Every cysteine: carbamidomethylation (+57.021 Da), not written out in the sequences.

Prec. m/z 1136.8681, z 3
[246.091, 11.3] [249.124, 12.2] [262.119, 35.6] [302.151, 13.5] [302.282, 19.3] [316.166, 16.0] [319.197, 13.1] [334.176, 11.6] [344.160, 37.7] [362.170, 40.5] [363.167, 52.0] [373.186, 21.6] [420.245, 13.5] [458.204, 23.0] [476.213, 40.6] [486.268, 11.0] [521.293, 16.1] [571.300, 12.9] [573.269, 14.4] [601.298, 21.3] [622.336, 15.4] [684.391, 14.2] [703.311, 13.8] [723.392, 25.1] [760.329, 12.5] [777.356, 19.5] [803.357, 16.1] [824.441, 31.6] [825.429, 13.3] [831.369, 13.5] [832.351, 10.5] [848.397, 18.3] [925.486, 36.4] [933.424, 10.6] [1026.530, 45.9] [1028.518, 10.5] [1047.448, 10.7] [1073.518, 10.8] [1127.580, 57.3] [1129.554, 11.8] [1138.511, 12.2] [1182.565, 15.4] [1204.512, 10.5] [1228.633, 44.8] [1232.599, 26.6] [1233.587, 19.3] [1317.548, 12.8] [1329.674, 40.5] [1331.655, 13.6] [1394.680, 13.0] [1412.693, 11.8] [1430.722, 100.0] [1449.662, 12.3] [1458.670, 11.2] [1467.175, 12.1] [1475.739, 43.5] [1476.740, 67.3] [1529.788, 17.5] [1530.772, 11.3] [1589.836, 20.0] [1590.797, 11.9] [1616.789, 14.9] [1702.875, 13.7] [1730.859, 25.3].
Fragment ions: {"319.197": "y(3)", "420.245": "y(4)", "521.293": "y(5)", "622.336": "y(6)", "723.392": "y(7)", "824.441": "y(8)", "925.486": "y(9)", "1026.530": "y(10)", "1127.580": "y(11)", "1228.633": "y(12)", "1329.674": "y(13)", "1430.722": "y(14)", "1529.788": "y(15)", "1730.859": "y(17)", "362.170": "b(3)", "476.213": "b(4)", "573.269": "b(5)", "777.356": "b(7)", "848.397": "b(8)", "1458.670": "y(29)-NH3++", "344.160": "b(3)-H2O", "458.204": "b(4)-H2O", "703.311": "b(6)-NH3", "760.329": "b(7)-NH3", "831.369": "b(8)-NH3", "334.176": "a(3)", "249.124": "internal TF", "262.119": "internal FN", "302.151": "internal PFG", "363.167": "internal TFN", "373.186": "internal PFGA", "486.268": "internal PFGAL", "601.298": "internal PFGALD"}
Best candidate: [Acetyl]-ATFNPFGALDSDDEGVNSVTTTTTTTTTTTTAK
Confidence: 99%
Share of listed intensity explained: 64%; Cleavages seen: 19 of 32; Protein match: Hyaluronan/mRNA-binding protein domain-containing protein (Esi_0378_0023, D7FZM3); Taxon: Ectocarpus siliculosus; Neutral mass: 3407.582 Da

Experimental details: The sample is from Ectocarpus siliculosus. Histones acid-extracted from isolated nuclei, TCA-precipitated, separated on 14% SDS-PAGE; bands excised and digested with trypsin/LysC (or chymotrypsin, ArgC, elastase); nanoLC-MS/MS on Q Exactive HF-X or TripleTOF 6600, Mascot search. Experimental condition: strain: Ec32; material: histones from isolated nuclei; extract: acid-extracted histones, SDS-PAGE gel band, protease digest. Protein digestion was performed with trypsin. Spectra from Q Exactive HF-X, fragmentation method HCD.